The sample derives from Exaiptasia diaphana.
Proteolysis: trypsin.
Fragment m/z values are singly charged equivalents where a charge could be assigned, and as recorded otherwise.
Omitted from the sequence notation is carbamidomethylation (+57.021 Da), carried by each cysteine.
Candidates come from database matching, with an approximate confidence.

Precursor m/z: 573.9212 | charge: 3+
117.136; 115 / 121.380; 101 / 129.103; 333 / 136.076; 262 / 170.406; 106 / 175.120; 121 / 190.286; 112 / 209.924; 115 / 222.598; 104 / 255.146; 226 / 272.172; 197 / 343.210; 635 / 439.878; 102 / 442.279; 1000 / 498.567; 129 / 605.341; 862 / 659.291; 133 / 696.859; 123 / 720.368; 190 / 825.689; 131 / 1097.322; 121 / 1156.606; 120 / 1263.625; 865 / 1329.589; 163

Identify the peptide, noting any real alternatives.
1. DDKGRNS(+79.97)FDYVAPR (99%)

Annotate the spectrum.
immonium Y at 136.08 | y1 at 175.12 | y2-NH3 at 255.15 | y2 at 272.17 | y3 at 343.21 | y4 at 442.28 | y5 at 605.34 | y6 at 720.37 | y11-H3PO4 at 1263.63